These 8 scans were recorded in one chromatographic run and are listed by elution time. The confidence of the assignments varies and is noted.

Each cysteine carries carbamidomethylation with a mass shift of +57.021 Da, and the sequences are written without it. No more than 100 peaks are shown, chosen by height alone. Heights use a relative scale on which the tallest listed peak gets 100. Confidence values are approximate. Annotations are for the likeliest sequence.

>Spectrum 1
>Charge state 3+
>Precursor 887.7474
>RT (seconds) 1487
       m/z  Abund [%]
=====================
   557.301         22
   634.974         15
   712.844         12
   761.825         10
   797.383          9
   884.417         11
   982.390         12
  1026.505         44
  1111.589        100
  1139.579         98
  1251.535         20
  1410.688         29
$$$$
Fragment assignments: y5 at 557.301; y10 at 982.390; y13 +PTA at 1251.535; y16^2+ +PSS at 761.825; b11 at 1026.505; b12 +I at 1139.579; b15 +PSS at 1410.688; y9-98 at 797.383; y10-98 at 884.417; y16-98^2+ at 712.844
Peptide: ATASPRPSSGNIPSSPTASGGGS[+79.9663]PTSPR - 55% / none of these - 45%

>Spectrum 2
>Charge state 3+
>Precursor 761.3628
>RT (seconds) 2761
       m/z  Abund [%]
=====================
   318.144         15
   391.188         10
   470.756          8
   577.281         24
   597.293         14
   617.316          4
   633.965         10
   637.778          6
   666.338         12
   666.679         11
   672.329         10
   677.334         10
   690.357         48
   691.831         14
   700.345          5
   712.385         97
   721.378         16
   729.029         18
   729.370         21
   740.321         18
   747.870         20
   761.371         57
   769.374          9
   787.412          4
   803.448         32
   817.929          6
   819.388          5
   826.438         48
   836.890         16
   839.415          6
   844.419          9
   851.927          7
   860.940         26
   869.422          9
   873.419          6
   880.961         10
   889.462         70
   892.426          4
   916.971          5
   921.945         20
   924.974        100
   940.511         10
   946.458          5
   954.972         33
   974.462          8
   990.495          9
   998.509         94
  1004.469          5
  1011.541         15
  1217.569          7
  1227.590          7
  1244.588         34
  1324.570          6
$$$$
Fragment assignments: y3 +DEK at 391.188; y5 +SV at 577.281; y6 +L at 690.357; y7 +I at 803.448; y8 +H at 940.511; y8^2+ at 470.756; y14^2+ at 826.438; b13^2+ at 740.321; b17^2+ at 946.458; y14-17^2+ at 817.929; y15-98^2+ at 860.940; y16-98^2+ at 889.462; y17-98^2+ at 924.974; y18-98^2+ at 998.509; b3-18 at 318.144; b12-98 at 1244.588; b12-18 at 1324.570; b14-98^2+ at 747.870; b18-98^2+ at 954.972
Peptide: STFAGS[+79.9663]PERESIHILSVDEK - 99%

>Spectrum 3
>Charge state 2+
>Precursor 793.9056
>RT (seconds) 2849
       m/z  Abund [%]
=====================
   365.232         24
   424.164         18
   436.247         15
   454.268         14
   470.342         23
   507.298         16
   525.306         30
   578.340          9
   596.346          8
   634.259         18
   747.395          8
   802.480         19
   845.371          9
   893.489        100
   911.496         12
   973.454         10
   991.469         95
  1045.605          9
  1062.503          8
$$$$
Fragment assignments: y4 at 470.342; y8 at 991.469; y9 +A at 1062.503; b5 at 454.268; b6 +A at 525.306; b7 +A at 596.346; y8-98 at 893.489; y8-18 at 973.454; b5-18 at 436.247; b6-18 at 507.298; b7-18 at 578.340
Peptide: APLATAAPPCS[+79.9663]PLLK - 90%

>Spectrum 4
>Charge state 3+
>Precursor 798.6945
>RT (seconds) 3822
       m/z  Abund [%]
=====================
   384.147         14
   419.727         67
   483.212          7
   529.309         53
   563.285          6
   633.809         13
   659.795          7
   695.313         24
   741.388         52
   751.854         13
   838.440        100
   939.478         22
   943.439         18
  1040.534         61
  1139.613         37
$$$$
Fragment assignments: y5 at 529.309; y7 +PD at 741.388; y8 +P at 838.440; y8^2+ at 419.727; y10 +TT at 1040.534; y11 +V at 1139.613
Peptide: S[+79.9663]FSTGSDLGHWVTTPPDIPGSR - 30% / SFS[+79.9663]TGSDLGHWVTTPPDIPGSR - 25% / SFSTGS[+79.9663]DLGHWVTTPPDIPGSR - 20% / SFST[+79.9663]GSDLGHWVTTPPDIPGSR - 15%

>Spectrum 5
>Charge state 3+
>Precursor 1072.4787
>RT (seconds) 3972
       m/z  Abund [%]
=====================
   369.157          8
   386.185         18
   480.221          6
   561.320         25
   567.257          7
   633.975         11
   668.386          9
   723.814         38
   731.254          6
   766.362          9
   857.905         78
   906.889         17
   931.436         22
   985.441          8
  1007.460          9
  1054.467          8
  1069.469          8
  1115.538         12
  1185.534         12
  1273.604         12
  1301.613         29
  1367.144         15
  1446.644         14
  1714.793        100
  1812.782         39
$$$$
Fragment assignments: y4 at 567.257; y6 +AQ at 766.362; y9 +STD at 1069.469; y18 at 1812.782; y18^2+ at 906.889; b3 +QAW at 386.185; b10 at 1185.534; y6-98 at 668.386; y11-98 at 1115.538; y13-98 at 1273.604; y18-98 at 1714.793; y18-98^2+ at 857.905; y19-98^2+ at 931.436; b3-17 at 369.157; b9-18 at 1054.467
Peptide: QAWMGPICQLAFPGTGEASSGSTDAQS[+79.9663]PKR - 90%

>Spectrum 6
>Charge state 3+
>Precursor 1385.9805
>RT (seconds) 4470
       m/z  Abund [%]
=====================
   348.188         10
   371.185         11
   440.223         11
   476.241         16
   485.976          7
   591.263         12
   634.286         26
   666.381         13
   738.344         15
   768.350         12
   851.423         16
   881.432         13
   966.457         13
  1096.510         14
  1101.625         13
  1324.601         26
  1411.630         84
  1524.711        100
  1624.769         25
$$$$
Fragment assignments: y3 +SNK at 348.188; y4 +Q at 476.241; y5 +D at 591.263; y6 +F at 738.344; y7 +L at 851.423; y8 +D at 966.457; y11 +TQE at 1324.601; y12 +S at 1411.630; y13 +L at 1524.711; b3 +EQL at 371.185; b7-18 at 768.350; b8-18 at 881.432
Peptide: EQLSAQELMESGLQIQKS[+79.9663]PEPEVLSTQEDLFDQSNK - 65% / EQLSAQELMES[+79.9663]GLQIQKSPEPEVLSTQEDLFDQSNK - 15% / EQLS[+79.9663]AQELMESGLQIQKSPEPEVLSTQEDLFDQSNK - 10%

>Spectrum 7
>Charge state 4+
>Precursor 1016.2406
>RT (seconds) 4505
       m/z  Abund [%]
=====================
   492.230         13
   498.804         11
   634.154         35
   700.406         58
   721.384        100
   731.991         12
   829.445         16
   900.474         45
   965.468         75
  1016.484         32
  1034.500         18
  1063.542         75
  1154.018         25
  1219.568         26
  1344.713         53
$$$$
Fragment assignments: y6 at 700.406; y7 +E at 829.445; y8 +A at 900.474; y9 +Y at 1063.542; y12 +PAL at 1344.713; y13^2+ +P at 721.384
Peptide: ADSHEGEVAEGKLPS[+79.9663]PPGPQELLDSPPALYAEPLDSLR - 30% / ADSHEGEVAEGKLPSPPGPQELLDS[+79.9663]PPALYAEPLDSLR - 15% / ADS[+79.9663]HEGEVAEGKLPSPPGPQELLDSPPALYAEPLDSLR - 15% / none of these - 40%

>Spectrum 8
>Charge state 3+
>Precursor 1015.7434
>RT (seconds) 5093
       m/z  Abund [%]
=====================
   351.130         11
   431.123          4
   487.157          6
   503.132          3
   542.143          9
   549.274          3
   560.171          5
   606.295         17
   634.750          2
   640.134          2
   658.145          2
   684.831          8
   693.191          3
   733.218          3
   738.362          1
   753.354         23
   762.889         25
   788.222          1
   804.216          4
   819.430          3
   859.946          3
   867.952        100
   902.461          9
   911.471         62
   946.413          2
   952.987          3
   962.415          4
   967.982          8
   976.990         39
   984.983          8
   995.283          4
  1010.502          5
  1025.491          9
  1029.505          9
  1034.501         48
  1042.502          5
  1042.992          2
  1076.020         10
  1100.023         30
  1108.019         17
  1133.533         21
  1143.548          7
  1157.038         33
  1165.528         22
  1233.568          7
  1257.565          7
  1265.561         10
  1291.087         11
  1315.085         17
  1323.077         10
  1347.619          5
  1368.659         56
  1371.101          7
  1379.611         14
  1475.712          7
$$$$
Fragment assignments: y4 at 549.274; y5 +G at 606.295; y6 +F at 753.354; y8 +YL at 1029.505; y9 +N at 1143.548; y11 +PQ at 1368.659; y11^2+ at 684.831; y12^2+ +R at 762.889; y13^2+ +L at 819.430; y14^2+ +P at 867.952; y15^2+ +S at 911.471; y16^2+ +M at 976.990; y17^2+ +D at 1034.501; y18^2+ +M[+15.9949] at 1108.019; y19^2+ +D at 1165.528; y15-18^2+ at 902.461; y16-18^2+ at 967.982; y17-18^2+ at 1025.491; y18-64^2+ at 1076.020; y19-64^2+ at 1133.533; y19-17^2+ at 1157.038; y21-98^2+ at 1265.561; y22-98^2+ at 1323.077; b4-98 at 487.157; b6-98 at 733.218; b8-98 at 995.283
Peptide: [+42.0106]-MEDS[+79.9663]MDM[+15.9949]DMSPLRPQNYLFGCELK - 85% / [+42.0106]-MEDS[+79.9663]MDMDM[+15.9949]SPLRPQNYLFGCELK - 10%

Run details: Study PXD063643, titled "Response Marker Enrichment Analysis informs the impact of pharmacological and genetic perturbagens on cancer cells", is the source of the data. Sample organism: Homo sapiens. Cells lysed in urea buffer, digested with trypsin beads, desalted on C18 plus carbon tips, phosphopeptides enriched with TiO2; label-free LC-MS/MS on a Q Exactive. Sample conditions: strain: HL-60; material: acute myeloid leukaemia cell line cells; health: acute myeloid leukaemia; extract: phosphopeptide enrichment (TiO2). Peptides were produced with trypsin as the protease. The instrument was Q Exactive.